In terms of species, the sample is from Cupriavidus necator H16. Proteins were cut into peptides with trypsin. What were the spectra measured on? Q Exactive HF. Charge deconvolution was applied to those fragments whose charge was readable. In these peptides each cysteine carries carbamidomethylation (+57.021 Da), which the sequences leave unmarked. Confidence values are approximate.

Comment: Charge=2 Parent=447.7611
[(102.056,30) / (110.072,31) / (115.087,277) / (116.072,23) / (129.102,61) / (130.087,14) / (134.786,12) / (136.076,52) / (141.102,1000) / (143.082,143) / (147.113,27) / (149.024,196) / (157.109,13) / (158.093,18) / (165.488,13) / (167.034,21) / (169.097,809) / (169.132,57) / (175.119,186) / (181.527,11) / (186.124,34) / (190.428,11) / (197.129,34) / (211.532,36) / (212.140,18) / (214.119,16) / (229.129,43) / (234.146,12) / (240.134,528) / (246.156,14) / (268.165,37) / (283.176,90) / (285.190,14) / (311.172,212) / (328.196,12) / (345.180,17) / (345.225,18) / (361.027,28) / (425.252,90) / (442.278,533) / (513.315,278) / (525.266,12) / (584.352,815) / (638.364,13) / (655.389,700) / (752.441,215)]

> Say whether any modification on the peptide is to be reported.
No, none to report.

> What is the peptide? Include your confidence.
1) AAPAAAPVAR (0.99)

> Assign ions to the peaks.
115.09  a2
141.10  AP-CO internal
143.08  b2
157.11  y1-H2O
158.09  y1-NH3
169.10  AP internal
169.13  PV-CO internal
175.12  y1
197.13  PV internal
212.14  a3
214.12  AAA internal
229.13  y2-NH3
240.13  b3
246.16  y2
268.17  APV internal
283.18  a4
311.17  b4
328.20  y7 2+
345.23  y3
425.25  y4-NH3
442.28  y4
513.32  y5
584.35  y6
638.36  y7-NH3
655.39  y7
752.44  y8

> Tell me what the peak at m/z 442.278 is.
m/z 442.278 is identified as y4, representing the last 4 residues (PVAR), charge 1+.

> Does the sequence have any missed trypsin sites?
No missed cleavages.

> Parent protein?
DNA-binding protein (H16_B1248, Q0K1T6), residues 40 to 49.

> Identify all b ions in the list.
b2, b3 and b4.